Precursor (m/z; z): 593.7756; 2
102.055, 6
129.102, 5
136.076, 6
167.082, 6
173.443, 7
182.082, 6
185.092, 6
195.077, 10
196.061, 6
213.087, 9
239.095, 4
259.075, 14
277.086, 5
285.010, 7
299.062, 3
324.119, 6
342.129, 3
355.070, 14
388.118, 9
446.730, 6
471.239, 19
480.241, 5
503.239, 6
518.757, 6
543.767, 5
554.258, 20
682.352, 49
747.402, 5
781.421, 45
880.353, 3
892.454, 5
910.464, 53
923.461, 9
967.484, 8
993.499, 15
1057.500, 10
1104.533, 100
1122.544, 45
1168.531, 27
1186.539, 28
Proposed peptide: EM(+15.99)EVKRESY - firm
PTMs: oxidation on M2 | Molecular formula: C49H79N13O19S | Theoretical neutral mass: 1185.5336 Da | Explained intensity: 49% | Protein: UBX domain-containing protein 4 (UBXN4, Q92575) | Location: 304-312 | Precursor neutral mass: 1185.537 Da | Order taken from the database: R6-S8
Assigned peaks: 182.082 -> y1 | 554.258 -> y4 | 682.352 -> y5 | 781.421 -> y6 | 910.464 -> y7 | 1057.500 -> y8 | 277.086 -> b2 | 503.239 -> b8++ | 892.454 -> y7-H2O | 446.730 -> y7-H2O++ | 993.499 -> y8-CH4SO | 213.087 -> b2-CH4SO | 259.075 -> b2-H2O | 342.129 -> b3-CH4SO | 388.118 -> b3-H2O | 102.055 -> a1 | 1186.539 -> p | 136.076 -> imm Y

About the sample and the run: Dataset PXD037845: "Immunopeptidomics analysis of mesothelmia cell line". The sample material stems from Homo sapiens. Digestion protocol: none (no protease). Spectra from Orbitrap Fusion.